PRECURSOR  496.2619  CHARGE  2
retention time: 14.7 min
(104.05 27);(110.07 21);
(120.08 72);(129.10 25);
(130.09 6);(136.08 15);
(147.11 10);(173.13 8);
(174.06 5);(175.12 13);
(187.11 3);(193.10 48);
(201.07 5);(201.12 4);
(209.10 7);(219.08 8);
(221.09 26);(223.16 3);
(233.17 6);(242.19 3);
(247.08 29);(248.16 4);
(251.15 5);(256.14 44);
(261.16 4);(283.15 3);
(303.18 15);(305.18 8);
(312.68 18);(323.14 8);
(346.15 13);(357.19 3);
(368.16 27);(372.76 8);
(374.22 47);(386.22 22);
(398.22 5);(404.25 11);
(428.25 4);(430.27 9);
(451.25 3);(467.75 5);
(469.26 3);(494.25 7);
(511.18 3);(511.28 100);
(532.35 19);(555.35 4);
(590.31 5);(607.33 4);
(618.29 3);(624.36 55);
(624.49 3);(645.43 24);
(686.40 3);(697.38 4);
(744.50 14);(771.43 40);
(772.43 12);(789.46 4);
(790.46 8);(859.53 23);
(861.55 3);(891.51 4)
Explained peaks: 175.12 is y1, 303.18 is y3, 374.22 is y4, 511.28 is y5, 256.14 is y5^2, 624.36 is y6, 312.68 is y6^2, 771.43 is y7, 386.22 is y7^2, 467.75 is y8^2, 221.09 is b2, 368.16 is b3, 357.19 is y4-17, 494.25 is y5-17, 607.33 is y6-17, 193.10 is a2, 209.10 is internal-HA, 223.16 is internal-LH-28, 233.17 is internal-FL-28, 251.15 is internal-LH, 261.16 is internal-FL, 398.22 is internal-FLH, 469.26 is internal-FLHA, 110.07 is imm(H), 120.08 is imm(F), 136.08 is imm(Y)
Rank 1: GYFLHAGAR
Conf.: 99%
Other contenders: n/a
Modified residues: none
Backbone bonds with an ion: 7 of 8
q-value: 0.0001
Taxon: Acididesulfobacillus acetoxydans
Likely interfering peptide: MDVLKVSAK [z=2] - 147.11 is y1, 247.08 is b2, 305.18 is y3, 346.15 is b3, 404.25 is y4, 532.35 is y5, 645.43 is y6, 686.40 is b6, 744.50 is y7, 859.53 is y8

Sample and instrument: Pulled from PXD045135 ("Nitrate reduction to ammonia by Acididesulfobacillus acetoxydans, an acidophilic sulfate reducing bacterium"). The sample derives from Acididesulfobacillus acetoxydans. Sample conditions: strain: DSM 29876; material: cells; medium: anoxic basal medium with glycerol and yeast extract; time: mid-exponential phase; treatment: sulfate as electron acceptor (20 mM sulfate). Peptides were generated by digestion with trypsin. Acquisition details: instrument Orbitrap Exploris 480, fragmentation HCD.